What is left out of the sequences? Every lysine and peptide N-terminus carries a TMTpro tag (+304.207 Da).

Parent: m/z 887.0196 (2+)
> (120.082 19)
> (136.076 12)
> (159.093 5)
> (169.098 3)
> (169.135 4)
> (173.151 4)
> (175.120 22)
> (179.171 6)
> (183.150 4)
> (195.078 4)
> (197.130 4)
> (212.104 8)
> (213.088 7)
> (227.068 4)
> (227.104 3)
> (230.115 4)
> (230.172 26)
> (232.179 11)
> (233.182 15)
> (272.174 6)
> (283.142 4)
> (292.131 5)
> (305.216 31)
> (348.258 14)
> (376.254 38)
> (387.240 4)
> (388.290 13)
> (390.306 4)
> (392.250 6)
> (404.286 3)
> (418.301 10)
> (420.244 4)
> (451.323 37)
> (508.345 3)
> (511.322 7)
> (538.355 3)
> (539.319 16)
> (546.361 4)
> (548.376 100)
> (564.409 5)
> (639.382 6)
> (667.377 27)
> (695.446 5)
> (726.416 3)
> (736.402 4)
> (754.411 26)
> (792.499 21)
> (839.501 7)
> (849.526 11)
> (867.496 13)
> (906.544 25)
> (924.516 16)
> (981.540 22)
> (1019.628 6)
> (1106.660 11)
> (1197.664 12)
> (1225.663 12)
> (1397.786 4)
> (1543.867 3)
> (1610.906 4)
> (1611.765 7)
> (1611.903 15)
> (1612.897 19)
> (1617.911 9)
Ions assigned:
- y1, 451.323
- y2, 548.376
- y3, 695.446
- y4, 792.499
- y5, 849.526
- y6, 906.544
- y7, 1019.628
- y8, 1106.660
- y10, 1397.786
- b1, 376.254
- b2, 539.319
- b3, 667.377
- b4, 754.411
- b5, 867.496
- b6, 924.516
- b7, 981.540
- b9, 1225.663
- b4-H2O, 736.402
- a1, 348.258
- a2, 511.322
- a3, 639.382
- a4, 726.416
- a5, 839.501
- a9, 1197.664
- int(GGP), 212.104
- int(YQ), 292.131
- F immonium, 120.082
- Y immonium, 136.076
- intact tag, 305.216
Candidates:
1) AYQSLGGPFPK (secure)
Molecular formula: C71[13C]14H131N15[15N]4O21 | Calculated monoisotopic mass: 1772.0118 Da | Mass error: +7.2 ppm | Share of listed intensity explained: 67% | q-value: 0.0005 | Neutral mass: 1772.025 Da | Order not shown by the fragments: none

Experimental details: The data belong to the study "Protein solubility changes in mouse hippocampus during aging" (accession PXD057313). Sample from Mus musculus. Recorded for this sample: run type: fraction series; material: hippocampus; fraction: 15. Digestion of the proteins employed trypsin. Fragment spectra were generated by HCD and measured on Orbitrap Exploris 480.